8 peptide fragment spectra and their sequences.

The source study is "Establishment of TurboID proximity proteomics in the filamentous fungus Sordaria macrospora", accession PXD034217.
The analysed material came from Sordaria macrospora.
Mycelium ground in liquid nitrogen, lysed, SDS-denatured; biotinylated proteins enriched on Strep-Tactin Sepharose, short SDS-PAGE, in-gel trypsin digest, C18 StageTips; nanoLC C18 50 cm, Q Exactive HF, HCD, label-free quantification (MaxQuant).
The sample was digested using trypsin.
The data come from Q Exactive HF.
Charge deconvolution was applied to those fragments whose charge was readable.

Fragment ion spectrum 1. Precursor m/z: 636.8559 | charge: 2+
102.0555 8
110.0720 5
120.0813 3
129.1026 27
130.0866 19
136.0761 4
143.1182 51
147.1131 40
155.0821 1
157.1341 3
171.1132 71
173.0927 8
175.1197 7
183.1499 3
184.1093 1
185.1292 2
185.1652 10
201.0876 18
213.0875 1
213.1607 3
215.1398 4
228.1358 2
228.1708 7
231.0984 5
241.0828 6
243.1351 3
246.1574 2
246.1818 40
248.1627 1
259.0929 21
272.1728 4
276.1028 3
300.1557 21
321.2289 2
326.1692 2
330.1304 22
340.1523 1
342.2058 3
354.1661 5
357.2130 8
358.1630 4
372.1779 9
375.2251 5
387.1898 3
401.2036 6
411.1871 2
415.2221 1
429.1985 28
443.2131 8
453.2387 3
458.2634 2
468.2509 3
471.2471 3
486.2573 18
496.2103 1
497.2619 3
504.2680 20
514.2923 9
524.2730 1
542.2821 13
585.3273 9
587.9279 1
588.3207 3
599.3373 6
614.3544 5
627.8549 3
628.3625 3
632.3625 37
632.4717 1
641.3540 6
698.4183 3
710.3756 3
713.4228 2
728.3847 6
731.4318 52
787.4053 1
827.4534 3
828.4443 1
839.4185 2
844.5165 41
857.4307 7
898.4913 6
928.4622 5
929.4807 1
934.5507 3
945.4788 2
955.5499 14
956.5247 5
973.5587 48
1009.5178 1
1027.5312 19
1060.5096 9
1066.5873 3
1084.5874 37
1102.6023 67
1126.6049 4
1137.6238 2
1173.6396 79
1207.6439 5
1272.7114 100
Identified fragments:
mz,ion
102.0555,immonium E
129.1026,y(1)-18
130.0866,y(1)-17
143.1182,a(2)
147.1131,y(1)
171.1132,b(2)
173.0927,int AE-28
185.1652,int IV-28
201.0876,int AE
213.1607,int IV
215.1398,int EI-28
228.1708,y(2)-18
231.0984,int EE-28
241.0828,int EE-18
243.1351,int EI
246.1818,y(2)
259.0929,int EE
300.1557,b(3)
330.1304,int AEE
340.1523,int EEV-18
342.2058,int EIV
354.1661,int EEI-18
357.2130,y(3)-18
358.1630,int EEV
372.1779,int EEI
375.2251,y(3)
387.1898,int KEE
401.2036,a(4)
411.1871,b(4)-18
429.1985,b(4)
443.2131,int AEEI
471.2471,int EEIV
486.2573,y(4)-18
504.2680,y(4)
514.2923,a(5)
524.2730,b(5)-18
542.2821,b(5)
614.3544,y(5)-18
627.8549,precursor-18^2
628.3625,precursor-18^2 13C
632.3625,y(5)
641.3540,b(6)
713.4228,y(6)-18
731.4318,y(6)
844.5165,y(7)
898.4913,b(8)
955.5499,y(8)-18
956.5247,y(8)-17
973.5587,y(8)
1009.5178,b(9)-18
1027.5312,b(9)
1084.5874,y(9)-18
1102.6023,y(9)
1126.6049,b(10)
1173.6396,y(10)
1272.7114,precursor
Sequence: VAEEIVKEEVK, 99%
Calculated monoisotopic mass: 1271.6973 Da
Precursor mass error: -0.0 ppm
Taxon: Sordaria macrospora
Stretches of unproven order: none

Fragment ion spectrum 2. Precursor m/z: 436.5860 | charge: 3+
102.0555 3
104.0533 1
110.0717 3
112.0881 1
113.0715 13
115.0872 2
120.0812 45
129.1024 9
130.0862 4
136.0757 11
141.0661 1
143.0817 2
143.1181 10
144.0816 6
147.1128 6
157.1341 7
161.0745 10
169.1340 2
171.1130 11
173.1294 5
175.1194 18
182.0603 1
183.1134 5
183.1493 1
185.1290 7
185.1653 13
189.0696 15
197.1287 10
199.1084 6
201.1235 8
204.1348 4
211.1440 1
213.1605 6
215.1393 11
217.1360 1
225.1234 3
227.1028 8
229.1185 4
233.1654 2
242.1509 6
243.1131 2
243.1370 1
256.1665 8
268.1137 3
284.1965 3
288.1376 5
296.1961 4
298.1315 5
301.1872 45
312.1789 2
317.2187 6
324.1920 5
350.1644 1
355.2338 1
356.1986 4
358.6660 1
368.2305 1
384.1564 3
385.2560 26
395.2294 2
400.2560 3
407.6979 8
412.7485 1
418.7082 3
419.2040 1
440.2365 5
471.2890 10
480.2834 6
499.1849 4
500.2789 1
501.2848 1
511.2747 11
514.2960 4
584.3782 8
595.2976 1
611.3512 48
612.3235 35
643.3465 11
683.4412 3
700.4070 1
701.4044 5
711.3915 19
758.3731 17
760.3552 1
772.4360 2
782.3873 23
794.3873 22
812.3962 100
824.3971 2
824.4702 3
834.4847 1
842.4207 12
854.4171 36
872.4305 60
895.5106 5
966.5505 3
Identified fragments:
mz,ion
102.0555,a(1)
110.0717,immonium H
112.0881,immonium R-17
175.1194,y(1)
215.1393,a(2)
225.1234,b(2)-18
243.1370,b(2)
312.1789,y(2)
324.1920,b(3)-18
356.1986,y(6)^2
395.2294,b(4)-18
440.2365,y(3)
511.2747,y(4)
595.2976,y(5)-17
612.3235,y(5)
711.3915,y(6)
824.4702,y(7)
895.5106,y(8)
966.5505,y(9)
Sequence: ELVAALVTAQHR, 99%
Calculated monoisotopic mass: 1306.7357 Da
Precursor mass error: +0.3 ppm
Taxon: Sordaria macrospora
Stretches of unproven order: E1-L2

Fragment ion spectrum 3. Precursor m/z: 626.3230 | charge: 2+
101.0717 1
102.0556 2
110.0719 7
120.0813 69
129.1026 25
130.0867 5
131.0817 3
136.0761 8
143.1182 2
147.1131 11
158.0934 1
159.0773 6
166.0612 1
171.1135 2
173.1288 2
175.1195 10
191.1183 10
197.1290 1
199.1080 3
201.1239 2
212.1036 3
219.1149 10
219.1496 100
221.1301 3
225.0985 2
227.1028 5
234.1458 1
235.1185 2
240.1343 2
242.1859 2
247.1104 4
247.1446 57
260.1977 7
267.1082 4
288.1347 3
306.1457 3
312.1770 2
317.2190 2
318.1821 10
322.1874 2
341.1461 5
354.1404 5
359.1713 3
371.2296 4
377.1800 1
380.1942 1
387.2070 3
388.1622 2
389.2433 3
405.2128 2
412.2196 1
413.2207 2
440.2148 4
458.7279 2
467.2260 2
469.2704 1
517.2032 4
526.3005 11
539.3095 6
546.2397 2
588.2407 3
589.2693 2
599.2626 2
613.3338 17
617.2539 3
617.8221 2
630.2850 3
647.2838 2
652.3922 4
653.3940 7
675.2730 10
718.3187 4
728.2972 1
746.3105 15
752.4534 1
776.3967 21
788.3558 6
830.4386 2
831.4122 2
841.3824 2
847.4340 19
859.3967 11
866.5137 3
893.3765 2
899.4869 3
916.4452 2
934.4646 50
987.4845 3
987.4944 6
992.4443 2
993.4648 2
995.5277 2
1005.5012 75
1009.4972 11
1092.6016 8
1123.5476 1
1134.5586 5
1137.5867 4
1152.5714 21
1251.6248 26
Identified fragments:
mz,ion
102.0556,immonium E
110.0719,immonium H
120.0813,immonium F
129.1026,y(1)-18
130.0867,y(1)-17
131.0817,int AS-28
136.0761,immonium Y
147.1131,y(1)
159.0773,int AS
191.1183,int FA-28
219.1149,int FA
219.1496,a(2)
225.0985,int SH
242.1859,y(2)-18
247.1446,b(2)
260.1977,y(2)
267.1082,int HE
288.1347,int FAS-18
306.1457,int FAS
318.1821,b(3)
354.1404,int SHE
371.2296,y(3)-18
377.1800,int FASA
380.1942,int HEL
387.2070,b(4)-18
388.1622,int YSH
389.2433,y(3)
405.2128,b(4)
458.7279,y(8)-18^2
467.2260,int SHEL
517.2032,int YSHE
526.3005,y(4)
613.3338,y(5)
776.3967,y(6)
847.4340,y(7)
934.4646,y(8)
987.4845,y(9)-18
992.4443,b(9)
1005.5012,y(9)
1134.5586,y(10)-18
1152.5714,y(10)
Sequence: VFASAYSHELK, 99%
Calculated monoisotopic mass: 1250.6295 Da
Precursor mass error: +1.5 ppm
Taxon: Sordaria macrospora
Stretches of unproven order: none

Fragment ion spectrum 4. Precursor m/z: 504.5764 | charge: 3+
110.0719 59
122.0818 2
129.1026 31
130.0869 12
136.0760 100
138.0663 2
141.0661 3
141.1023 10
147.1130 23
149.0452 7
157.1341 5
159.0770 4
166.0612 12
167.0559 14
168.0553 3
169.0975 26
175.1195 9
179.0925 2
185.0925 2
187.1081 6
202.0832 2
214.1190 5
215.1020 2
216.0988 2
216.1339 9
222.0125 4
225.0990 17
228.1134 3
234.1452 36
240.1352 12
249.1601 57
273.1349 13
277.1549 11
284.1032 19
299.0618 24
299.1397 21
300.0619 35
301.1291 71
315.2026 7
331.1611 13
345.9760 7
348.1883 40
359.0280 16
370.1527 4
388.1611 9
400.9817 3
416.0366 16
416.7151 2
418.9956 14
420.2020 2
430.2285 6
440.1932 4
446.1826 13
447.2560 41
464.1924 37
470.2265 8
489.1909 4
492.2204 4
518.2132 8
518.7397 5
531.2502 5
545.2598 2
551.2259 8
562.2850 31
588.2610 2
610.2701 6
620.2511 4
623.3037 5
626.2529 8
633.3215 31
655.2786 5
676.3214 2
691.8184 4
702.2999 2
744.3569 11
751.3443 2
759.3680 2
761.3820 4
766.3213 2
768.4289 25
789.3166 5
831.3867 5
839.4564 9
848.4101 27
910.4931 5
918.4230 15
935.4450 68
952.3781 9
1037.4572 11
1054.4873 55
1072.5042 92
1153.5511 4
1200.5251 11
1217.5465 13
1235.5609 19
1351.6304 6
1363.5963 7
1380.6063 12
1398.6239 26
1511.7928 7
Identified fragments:
mz,ion
110.0719,immonium H
129.1026,y(1)-18
130.0869,y(1)-17
136.0760,immonium Y
147.1130,y(1)
187.1081,int DV-28
202.0832,int NS
214.1190,int VN
215.1020,int DV
216.0988,int SQ
216.1339,y(2)-18
225.0990,int HS
234.1452,y(2)
249.1601,a(2)
273.1349,y(5)-17^2
277.1549,b(2)
301.1291,int YH
331.1611,y(3)-17
348.1883,y(3)
370.1527,int YHS-18
388.1611,int YHS
430.2285,y(4)-17
447.2560,y(4)
464.1924,int YYH
545.2598,y(5)-17
551.2259,int YYHS
562.2850,y(5)
633.3215,y(6)
744.3569,y(7)-17
751.3443,b(6)
761.3820,y(7)
831.3867,y(8)-17
848.4101,y(8)
918.4230,y(9)-17
935.4450,y(9)
1054.4873,y(10)-18
1072.5042,y(10)
1217.5465,y(11)-18
1235.5609,y(11)
1398.6239,y(12)
Sequence: IYYHSSQADVNSK, 99%
Calculated monoisotopic mass: 1510.7052 Da
Precursor mass error: +1.4 ppm
Taxon: Sordaria macrospora
Stretches of unproven order: none

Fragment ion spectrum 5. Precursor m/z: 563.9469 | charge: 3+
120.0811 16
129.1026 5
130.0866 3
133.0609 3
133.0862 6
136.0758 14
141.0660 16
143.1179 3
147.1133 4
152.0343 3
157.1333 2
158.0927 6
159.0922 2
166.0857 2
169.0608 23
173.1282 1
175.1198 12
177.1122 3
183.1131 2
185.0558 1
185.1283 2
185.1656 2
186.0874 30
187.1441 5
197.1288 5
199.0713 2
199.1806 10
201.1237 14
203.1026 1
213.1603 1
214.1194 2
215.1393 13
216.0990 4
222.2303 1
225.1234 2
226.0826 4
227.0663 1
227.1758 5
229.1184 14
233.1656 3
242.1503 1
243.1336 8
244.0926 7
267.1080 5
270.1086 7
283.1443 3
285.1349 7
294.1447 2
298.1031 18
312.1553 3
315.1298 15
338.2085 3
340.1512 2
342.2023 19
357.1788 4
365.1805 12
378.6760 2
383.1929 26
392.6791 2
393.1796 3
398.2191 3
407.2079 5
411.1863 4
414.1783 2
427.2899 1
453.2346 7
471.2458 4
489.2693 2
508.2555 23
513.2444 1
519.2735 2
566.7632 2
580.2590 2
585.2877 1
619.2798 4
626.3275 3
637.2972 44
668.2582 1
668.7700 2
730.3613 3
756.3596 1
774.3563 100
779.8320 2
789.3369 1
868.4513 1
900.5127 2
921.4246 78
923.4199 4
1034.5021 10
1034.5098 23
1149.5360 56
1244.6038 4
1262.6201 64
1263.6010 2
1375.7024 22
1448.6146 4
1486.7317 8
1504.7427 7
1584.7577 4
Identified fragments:
mz,ion
120.0811,immonium F
158.0927,a(2)
169.0608,b(2)-17
175.1198,y(1)
186.0874,b(2)
199.1806,int LL-28
201.1237,int LD-28
215.1393,int EL-28
216.0990,int NE-28
225.1234,int EL-18
226.0826,int NE-18
227.1758,int LL
229.1184,int LD
243.1336,int EL
244.0926,int NE
267.1080,int HE
285.1349,int FH
298.1031,b(3)-17
315.1298,b(3)
342.2023,int LLD
357.1788,int NEL
378.6760,y(6)-18^2
398.2191,int IFH
407.2079,y(3)
411.1863,b(4)-17
414.1783,int FHE
471.2458,int ELLD
489.2693,int LDIF
508.2555,y(4)
513.2444,int DIFH
566.7632,y(9)-17^2
637.2972,y(5)
774.3563,y(6)
921.4246,y(7)
1034.5098,y(8)
1149.5360,y(9)
1244.6038,y(10)-18
1262.6201,y(10)
1375.7024,y(11)
1486.7317,y(12)-18
1504.7427,y(12)
Sequence: ANELLDIFHETMTR, 99%
Calculated monoisotopic mass: 1688.8192 Da
Precursor mass error: -0.2 ppm
Taxon: Sordaria macrospora
Stretches of unproven order: A1-N2, M12-T13

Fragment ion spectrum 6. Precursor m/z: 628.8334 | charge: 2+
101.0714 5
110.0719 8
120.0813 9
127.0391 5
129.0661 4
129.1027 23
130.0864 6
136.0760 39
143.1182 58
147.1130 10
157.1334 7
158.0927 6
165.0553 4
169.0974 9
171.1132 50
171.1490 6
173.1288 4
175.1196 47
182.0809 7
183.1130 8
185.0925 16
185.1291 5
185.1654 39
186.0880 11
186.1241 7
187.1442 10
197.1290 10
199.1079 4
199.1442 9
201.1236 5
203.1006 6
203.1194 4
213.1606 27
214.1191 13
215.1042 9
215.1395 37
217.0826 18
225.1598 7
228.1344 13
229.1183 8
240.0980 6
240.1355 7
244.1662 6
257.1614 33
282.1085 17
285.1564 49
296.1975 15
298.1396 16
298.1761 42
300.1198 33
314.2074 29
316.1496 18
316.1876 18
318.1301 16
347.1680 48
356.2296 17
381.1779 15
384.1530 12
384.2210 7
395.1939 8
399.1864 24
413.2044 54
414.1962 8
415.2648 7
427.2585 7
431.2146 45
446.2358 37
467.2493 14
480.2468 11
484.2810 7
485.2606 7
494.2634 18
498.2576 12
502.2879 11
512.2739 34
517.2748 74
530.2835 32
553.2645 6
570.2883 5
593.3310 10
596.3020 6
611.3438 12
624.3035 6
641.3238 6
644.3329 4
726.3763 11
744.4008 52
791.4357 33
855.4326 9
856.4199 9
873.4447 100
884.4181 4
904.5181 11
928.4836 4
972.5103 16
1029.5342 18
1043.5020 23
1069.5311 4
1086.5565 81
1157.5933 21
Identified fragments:
mz,ion
143.1182,a(2)
158.0927,y(1)-17
171.1132,b(2)
175.1196,y(1)
186.0880,int AGG
214.1191,int GGV
228.1344,b(3)
257.1614,a(4)
285.1564,b(4)
347.1680,y(3)
356.2296,a(5)
384.2210,b(5)
446.2358,y(4)
517.2748,y(5)
744.4008,y(7)
855.4326,y(8)-18
856.4199,y(8)-17
873.4447,y(8)
972.5103,y(9)
1029.5342,y(10)
1069.5311,y(11)-17
1086.5565,y(11)
1157.5933,y(12)
Sequence: VAGGVENLAVGDR, 99%
Calculated monoisotopic mass: 1255.6521 Da
Precursor mass error: +0.1 ppm
Taxon: Sordaria macrospora
Stretches of unproven order: N7-L8, G11-D12

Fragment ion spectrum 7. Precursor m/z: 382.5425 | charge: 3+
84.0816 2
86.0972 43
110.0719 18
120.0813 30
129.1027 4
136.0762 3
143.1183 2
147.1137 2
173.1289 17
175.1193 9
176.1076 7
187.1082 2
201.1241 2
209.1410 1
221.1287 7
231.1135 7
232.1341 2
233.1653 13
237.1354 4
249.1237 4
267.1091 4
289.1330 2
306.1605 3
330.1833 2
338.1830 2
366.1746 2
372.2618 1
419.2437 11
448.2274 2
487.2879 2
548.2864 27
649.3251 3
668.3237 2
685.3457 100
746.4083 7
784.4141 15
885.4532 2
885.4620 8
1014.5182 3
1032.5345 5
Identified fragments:
mz,ion
86.0972,immonium L/I
110.0719,immonium H
120.0813,immonium F
173.1289,int TV-28
175.1193,y(1)
201.1241,int TV
209.1410,int VH-28
221.1287,int FT-28
231.1135,int FT-18
233.1653,a(2)
237.1354,int VH
249.1237,int FT
267.1091,int HE
289.1330,y(2)-17
306.1605,y(2)
338.1830,int TVH
366.1746,int VHE
419.2437,y(3)
548.2864,y(4)
668.3237,y(5)-17
685.3457,y(5)
784.4141,y(6)
885.4620,y(7)
1014.5182,y(8)-18
1032.5345,y(8)
Sequence: LFTVHELMR, 99%
Calculated monoisotopic mass: 1144.6063 Da
Precursor mass error: -0.5 ppm
Taxon: Sordaria macrospora
Stretches of unproven order: none

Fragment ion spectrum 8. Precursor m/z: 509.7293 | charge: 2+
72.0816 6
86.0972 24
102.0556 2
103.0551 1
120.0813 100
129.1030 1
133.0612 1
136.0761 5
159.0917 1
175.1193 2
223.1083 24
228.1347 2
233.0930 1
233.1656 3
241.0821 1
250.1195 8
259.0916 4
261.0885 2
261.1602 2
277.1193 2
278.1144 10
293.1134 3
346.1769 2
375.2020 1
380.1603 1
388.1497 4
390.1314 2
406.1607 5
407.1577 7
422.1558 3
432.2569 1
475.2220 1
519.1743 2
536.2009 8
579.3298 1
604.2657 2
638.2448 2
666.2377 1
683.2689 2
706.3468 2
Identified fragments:
mz,ion
86.0972,immonium L/I
102.0556,immonium E
120.0813,immonium F
136.0761,immonium Y
223.1083,y(2)
233.1656,int FL-28
241.0821,int EE-18
250.1195,a(2)
259.0916,int EE
261.0885,b(2)-17
261.1602,int FL
277.1193,int EF
278.1144,b(2)
293.1134,int YE
388.1497,int EEF-18
390.1314,b(3)-17
406.1607,int EEF
407.1577,b(3)
422.1558,int YEE
519.1743,b(4)-17
536.2009,b(4)
666.2377,b(5)-17
683.2689,b(5)
Sequence: NYEEFLFG, 99%
Calculated monoisotopic mass: 1017.4444 Da
Precursor mass error: -0.3 ppm
Taxon: Sordaria macrospora
Stretches of unproven order: N1-Y2, F7-G8